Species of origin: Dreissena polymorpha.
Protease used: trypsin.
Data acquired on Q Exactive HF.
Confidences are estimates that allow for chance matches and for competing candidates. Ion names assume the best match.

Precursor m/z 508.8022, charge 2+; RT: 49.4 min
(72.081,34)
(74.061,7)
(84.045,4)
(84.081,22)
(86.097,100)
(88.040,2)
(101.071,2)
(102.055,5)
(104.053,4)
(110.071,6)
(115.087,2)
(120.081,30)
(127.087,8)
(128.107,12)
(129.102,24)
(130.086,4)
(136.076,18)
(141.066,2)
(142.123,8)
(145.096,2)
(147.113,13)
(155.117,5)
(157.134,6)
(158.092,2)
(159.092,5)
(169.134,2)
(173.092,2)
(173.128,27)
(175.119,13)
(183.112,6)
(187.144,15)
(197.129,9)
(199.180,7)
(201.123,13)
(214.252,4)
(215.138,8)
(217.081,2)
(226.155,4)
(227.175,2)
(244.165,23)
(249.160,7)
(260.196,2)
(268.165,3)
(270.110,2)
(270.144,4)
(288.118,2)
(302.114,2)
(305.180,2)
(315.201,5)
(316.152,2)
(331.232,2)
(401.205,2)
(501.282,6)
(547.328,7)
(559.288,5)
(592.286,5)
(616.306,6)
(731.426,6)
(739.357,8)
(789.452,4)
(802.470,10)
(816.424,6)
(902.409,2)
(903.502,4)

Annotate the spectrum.
147.11 y1 +K, 260.20 y2 +L, 331.23 y3 +A, 731.43 y7, 802.47 y8 +A, 903.50 y9 +T, 215.14 b2 +IT, 129.10 y1-H2O, 130.09 y1-NH3, 197.13 b2-H2O, 268.17 b3-H2O, 187.14 a2, 270.11 int(SEA-H2O), 288.12 int(SEA), 401.21 int(ALSE), 74.06 T immonium, 84.05 E-H2O immonium, 84.08 K-NH3 immonium, 86.10 L/I immonium, 102.06 E immonium

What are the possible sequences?
  ITAALSEALK 99%
Probable co-eluting peptide: VTSIDWAPK, 2+, precursor 508.77. Ions: 201.12 b2, 244.17 y2, 315.20 y3, 501.28 y4, 616.31 y5, 816.42 y7